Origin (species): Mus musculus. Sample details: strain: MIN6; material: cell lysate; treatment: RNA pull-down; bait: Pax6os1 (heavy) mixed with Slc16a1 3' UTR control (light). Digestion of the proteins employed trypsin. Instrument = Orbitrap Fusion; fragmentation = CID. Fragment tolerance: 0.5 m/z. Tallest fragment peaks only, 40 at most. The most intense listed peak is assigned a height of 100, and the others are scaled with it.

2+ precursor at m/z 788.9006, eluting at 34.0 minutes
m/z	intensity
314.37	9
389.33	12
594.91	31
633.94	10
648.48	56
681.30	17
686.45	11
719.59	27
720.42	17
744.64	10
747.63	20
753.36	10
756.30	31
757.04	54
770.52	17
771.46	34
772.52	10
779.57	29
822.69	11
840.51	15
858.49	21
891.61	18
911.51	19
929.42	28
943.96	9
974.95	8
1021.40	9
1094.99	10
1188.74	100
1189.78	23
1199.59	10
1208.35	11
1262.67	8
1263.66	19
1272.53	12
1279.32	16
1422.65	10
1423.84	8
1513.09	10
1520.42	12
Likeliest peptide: SETAPAETAAPAPVEK(+8)
Reliability: 0.90
Other possibilities: none
PTMs: a heavy SILAC label on K16; Chemical formula: C61[13C]6H109N15[15N]2O26; Theoretical neutral mass: 1575.7872 Da; Intensity explained: 52%; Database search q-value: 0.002; Observed mass: 1575.787 Da; Residues the ladder does not order: S1-E2, T3-A4, P5-E7, T8-A9, P11-E15
Identified fragments:
648.48: y6+
719.59: y7+
891.61: y9+
1188.74: y12+
594.91: y12++
681.30: y14++
389.33: b4+
686.45: b7+
858.49: b9+
929.42: b10+
1422.65: b15+
840.51: b9-H2O+
911.51: b10-H2O+
720.42: y7+ M+1
1189.78: y12+ M+1
1423.84: b15+ M+1